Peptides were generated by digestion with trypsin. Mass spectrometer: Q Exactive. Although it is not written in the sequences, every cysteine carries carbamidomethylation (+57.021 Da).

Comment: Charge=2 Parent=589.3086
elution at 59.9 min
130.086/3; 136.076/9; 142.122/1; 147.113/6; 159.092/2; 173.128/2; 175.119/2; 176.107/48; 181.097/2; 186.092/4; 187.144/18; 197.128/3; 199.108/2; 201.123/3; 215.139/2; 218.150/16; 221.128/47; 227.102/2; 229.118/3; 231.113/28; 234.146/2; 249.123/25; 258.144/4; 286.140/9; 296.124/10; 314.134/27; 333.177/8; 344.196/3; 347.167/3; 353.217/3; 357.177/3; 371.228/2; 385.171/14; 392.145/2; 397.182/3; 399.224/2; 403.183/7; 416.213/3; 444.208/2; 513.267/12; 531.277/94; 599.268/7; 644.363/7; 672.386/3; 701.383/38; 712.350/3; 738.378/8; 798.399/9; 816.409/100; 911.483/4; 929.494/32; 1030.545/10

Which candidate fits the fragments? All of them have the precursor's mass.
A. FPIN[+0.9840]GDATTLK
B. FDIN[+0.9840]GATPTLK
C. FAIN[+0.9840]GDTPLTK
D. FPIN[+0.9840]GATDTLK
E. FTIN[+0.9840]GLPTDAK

E, peptide FTIN[+0.9840]GLPTDAK. Number of matched b and y ions: 2 for A, 2 for B, 2 for C, 2 for D and 10 for E.

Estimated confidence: 99%
What each peak is:
130.086: y1-NH3
147.113: y1
181.097: internal-PT-H2O
187.144: internal-TI-CO
197.128: internal-TI-H2O
199.108: internal-PT
201.123: y2-NH3
215.139: internal-TI
218.150: y2
221.128: a2
229.118: internal-IN[+0.9840]
231.113: b2-H2O
249.123: b2
286.140: internal-IN[+0.9840]G
296.124: internal-PTD-H2O
314.134: internal-PTD
333.177: y3
344.196: b3-H2O
385.171: internal-PTDA
399.224: internal-IN[+0.9840]GL
416.213: y4-H2O
513.267: y5-H2O
531.277: y5
644.363: y6
701.383: y7
798.399: y8-H2O
816.409: y8
911.483: y9-H2O
929.494: y9
1030.545: y10